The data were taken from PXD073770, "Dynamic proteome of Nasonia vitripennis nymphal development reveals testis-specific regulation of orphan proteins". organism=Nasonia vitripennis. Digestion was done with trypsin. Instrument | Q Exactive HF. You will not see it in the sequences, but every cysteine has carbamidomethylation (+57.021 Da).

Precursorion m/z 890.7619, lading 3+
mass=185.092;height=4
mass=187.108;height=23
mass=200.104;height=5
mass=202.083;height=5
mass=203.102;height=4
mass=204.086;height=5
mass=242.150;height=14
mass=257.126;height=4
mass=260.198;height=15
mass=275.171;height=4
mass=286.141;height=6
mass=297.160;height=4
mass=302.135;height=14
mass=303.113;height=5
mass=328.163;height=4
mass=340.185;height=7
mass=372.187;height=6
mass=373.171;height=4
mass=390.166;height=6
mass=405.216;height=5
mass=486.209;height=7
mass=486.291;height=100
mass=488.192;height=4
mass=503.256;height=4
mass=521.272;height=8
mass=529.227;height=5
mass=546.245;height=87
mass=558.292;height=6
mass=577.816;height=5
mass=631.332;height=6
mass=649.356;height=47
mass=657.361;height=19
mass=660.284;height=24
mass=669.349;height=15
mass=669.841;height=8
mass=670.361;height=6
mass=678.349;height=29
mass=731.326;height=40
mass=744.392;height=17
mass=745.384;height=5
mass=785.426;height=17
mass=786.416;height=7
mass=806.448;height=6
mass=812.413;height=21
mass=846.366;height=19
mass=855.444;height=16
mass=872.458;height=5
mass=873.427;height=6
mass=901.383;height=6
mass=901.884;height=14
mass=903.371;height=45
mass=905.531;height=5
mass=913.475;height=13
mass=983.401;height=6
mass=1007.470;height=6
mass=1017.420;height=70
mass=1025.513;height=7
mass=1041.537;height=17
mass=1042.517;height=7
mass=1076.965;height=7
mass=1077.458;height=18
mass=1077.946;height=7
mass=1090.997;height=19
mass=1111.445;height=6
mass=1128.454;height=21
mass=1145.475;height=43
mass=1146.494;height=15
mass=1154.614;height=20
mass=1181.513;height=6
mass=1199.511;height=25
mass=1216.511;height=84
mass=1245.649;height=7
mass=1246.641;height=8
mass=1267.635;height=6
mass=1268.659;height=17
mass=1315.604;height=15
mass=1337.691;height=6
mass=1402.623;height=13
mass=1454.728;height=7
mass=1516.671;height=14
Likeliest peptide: SVDAGKVQQQLNSVAQNGDANPNCR
Posterior probability: 0.99
Mods: only the fixed ones
Theoretical neutral mass: 2669.2576 Da
Cleavages seen: 19 of 24
Stretches of unproven order: S1-V2, G5-K6, P22-R25
Fragment assignments:
* 546.245 = y4
* 1216.511 = y11
* 1017.420 = y9
* 903.371 = y8
* 1145.475 = y10
* 731.326 = y6
* 678.349 = b13 2+
* 660.284 = y5
* 187.108 = b2
* 1128.454 = y10-NH3
* 1154.614 = b11
* 657.361 = b7
* 846.366 = y7
* 1041.537 = b10
* 785.426 = b8
* 1268.659 = b12
* 1315.604 = y12
* 669.349 = b13-H2O 2+
* 302.135 = b3
* 242.150 = internal QL
* 1516.671 = y14
* 1402.623 = y13
* 913.475 = b9
* 521.272 = b10 2+
* 669.841 = b13-NH3 2+
* 558.292 = b6
* 1007.470 = y18 2+
* 372.187 = internal DAGK
* 1337.691 = b13-H2O
* 286.141 = internal VDA
* 202.083 = internal NS
* 577.816 = b11 2+
* 200.104 = internal AQ
* 529.227 = y4-NH3
* 373.171 = b4
* 257.126 = internal QQ